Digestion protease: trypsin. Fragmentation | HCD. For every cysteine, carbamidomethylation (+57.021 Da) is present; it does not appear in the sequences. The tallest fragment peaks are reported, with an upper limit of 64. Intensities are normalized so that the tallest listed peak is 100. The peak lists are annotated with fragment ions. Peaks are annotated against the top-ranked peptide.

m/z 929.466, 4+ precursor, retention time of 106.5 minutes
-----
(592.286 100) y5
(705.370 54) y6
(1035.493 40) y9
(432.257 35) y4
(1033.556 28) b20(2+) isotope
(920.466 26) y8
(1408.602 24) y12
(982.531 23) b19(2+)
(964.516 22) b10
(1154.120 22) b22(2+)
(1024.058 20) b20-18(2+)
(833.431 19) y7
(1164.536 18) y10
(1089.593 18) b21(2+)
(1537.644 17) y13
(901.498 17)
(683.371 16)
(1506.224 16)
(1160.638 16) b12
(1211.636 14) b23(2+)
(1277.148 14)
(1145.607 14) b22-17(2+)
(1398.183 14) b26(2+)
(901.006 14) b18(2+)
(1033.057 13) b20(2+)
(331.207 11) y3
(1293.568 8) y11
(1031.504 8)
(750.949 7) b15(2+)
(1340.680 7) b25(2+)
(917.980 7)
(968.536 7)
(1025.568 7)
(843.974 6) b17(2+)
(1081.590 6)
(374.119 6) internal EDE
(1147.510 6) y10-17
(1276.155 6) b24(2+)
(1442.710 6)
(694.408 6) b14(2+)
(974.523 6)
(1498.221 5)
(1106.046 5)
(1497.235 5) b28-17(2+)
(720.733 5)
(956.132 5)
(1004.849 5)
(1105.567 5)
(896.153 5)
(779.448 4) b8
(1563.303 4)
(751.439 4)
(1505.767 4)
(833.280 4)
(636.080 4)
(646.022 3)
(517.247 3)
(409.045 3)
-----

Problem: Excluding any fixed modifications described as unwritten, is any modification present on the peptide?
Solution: No, none.

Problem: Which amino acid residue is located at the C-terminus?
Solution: Arginine, written R.

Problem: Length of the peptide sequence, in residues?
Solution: It contains 34 residues.

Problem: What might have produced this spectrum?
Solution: VLSGTIHAGQPVKVLGENYTLEDEEDSQICTVGR
Confidence: 99%

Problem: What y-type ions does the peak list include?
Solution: y3, y4, y5, y6, y7, y8, y9, y10, y11, y12 and y13.

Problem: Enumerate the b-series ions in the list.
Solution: b8, b10, b12, b14, b15, b17, b18, b19, b20, b21, b22, b23, b24, b25 and b26.